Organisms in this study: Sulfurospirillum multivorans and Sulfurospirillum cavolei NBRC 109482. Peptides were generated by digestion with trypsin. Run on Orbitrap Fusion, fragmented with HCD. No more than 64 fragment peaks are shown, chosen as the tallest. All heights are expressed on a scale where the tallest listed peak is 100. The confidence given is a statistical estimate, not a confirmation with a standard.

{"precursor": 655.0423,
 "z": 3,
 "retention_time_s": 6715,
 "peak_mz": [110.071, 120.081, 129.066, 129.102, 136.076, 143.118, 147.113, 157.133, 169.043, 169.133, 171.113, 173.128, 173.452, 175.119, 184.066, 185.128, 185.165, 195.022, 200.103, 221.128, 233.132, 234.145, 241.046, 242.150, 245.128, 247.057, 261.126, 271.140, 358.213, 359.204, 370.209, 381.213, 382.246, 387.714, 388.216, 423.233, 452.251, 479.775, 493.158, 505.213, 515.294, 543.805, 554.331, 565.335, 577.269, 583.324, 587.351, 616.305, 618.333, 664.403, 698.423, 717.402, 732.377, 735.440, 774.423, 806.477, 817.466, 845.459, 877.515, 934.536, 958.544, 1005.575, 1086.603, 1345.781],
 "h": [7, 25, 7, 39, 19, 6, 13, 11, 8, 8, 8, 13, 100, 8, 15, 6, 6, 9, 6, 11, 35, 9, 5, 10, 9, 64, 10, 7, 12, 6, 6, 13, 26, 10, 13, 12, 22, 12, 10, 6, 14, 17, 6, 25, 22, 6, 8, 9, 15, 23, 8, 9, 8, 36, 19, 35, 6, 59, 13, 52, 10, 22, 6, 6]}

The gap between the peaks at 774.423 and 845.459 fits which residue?
Measured gap 71.036 versus residue mass 71.037: a match to alanine (A).

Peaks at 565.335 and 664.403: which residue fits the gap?
The gap is 99.068, which matches valine (V), residue mass 99.068.

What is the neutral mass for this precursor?
1962.105 Da, obtained as 3 × (m/z − 1.00728).

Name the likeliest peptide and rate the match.
- M[Oxidation]LPFIVGALAGAAAVIAFSK (99%)

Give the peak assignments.
845.459 b8
934.536 y10
129.102 y1-H2O
735.440 y7
233.132 a2
806.477 y8
120.081 immonium F
565.335 y5
664.403 y6
452.251 y4
1005.575 y11
774.423 b7
618.333 b5
877.515 y9
147.113 y1
381.213 y3
358.213 internal LPF
157.133 internal AL-CO
261.126 b2
242.150 internal GAL
958.544 b9
245.128 internal PF
717.402 b6
234.145 y2
171.113 internal AV
129.066 internal GA
271.140 internal AGAA
1345.781 y15
200.103 internal AGA
143.118 internal AV-CO
185.128 internal AL
817.466 a8
554.331 b5-CH4SO
1086.603 b11

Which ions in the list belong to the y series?
y1, y2, y3, y4, y5, y6, y7, y8, y9, y10, y11 and y15.

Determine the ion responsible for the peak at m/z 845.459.
The ion b8 accounts for m/z 845.459: the first 8 residues (MLPFIVGA), charge 1+.